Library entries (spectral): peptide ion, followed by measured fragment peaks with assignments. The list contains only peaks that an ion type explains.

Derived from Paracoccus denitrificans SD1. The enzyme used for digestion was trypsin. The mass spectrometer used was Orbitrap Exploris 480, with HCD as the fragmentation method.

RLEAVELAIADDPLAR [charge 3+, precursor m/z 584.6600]
157.13 13 int(LA-CO)
175.12 12 y1
185.13 10 int(LA)
215.14 6 int(LE-CO)
225.12 4 int(LE-H2O)
229.12 4 int(VE)
243.13 27 int(LE)
342.20 17 int(VEL)
349.69 8 b6++
406.24 16 b7++
435.74 4 y8++
441.76 9 b8++
456.29 100 y4
470.27 8 b4
569.34 13 b5
571.32 21 y5
670.39 5 a6
686.35 40 y6
698.38 89 b6
757.38 66 y7
783.47 9 a7
811.47 40 b7
854.51 14 a8
870.47 27 y8
882.50 81 b8
941.50 9 y9
Estimated probability: 99%

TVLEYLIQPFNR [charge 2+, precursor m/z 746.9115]
120.08 28 imm. F
136.08 76 imm. Y
173.13 81 a2
175.12 22 y1
201.12 100 b2
215.14 19 int(LE-CO)
242.15 5 int(IQ)
243.13 40 int(LE)
277.15 5 int(YL)
314.21 20 b3
406.20 26 int(LEY)
443.25 16 b4
516.26 14 y4-NH3
519.28 5 int(LEYL)
533.28 92 y4
588.30 22 b5-H2O
606.32 12 b5
644.31 12 y5-NH3
661.34 59 y5
701.38 14 b6-H2O
774.43 92 y6
887.51 58 y7
1050.58 79 y8
1179.61 56 y9
1292.71 39 y10
Estimated probability: 99%

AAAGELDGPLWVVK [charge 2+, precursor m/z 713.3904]
102.06 11 imm. E
115.09 32 a2
129.07 18 int(AG)
129.10 7 y1-H2O
130.09 12 y1-NH3
143.08 86 b2
147.11 31 y1
187.07 22 int(GE)
200.10 10 int(AAG)
214.12 27 b3
246.18 28 y2
258.11 56 int(AGE)
271.14 16 b4
300.15 12 int(GEL)
329.15 22 int(AAGE)
345.25 29 y3
371.19 10 int(AGEL)
372.19 15 a5
382.17 11 b5-H2O
400.18 21 b5
496.29 7 int(PLWV)
531.33 26 y4
741.47 24 y6
798.49 84 y7
913.51 100 y8
1026.60 73 y9
1155.64 14 y10
1212.66 42 y11
1283.70 14 y12
Estimated probability: 99%

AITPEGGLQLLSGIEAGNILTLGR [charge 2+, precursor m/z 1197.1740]
175.12 4 y1
185.13 13 b2
199.11 4 int(TP)
227.10 5 int(PE)
232.14 25 y2
284.12 4 int(PEG)
286.18 10 b3
341.14 5 int(PEGG)
345.22 11 y3
446.27 25 y4
454.23 14 int(PEGGL)
559.36 19 y5
582.29 22 int(PEGGLQ)
739.39 11 b8
843.50 19 y8
867.46 13 b9
914.54 19 y9
980.54 13 b10
1043.58 38 y10
1054.59 50 y21++
1093.62 10 b11
1105.11 9 y22++
1105.61 18 y22++ isotope
1156.66 12 y11
1213.69 51 y12
1283.70 4 y13-NH3
1300.72 100 y13
1413.80 56 y14
1526.89 35 y15
1637.93 5 y16-NH3
1654.94 27 y16
1882.06 14 y19
2108.18 16 y21
Estimated probability: 99%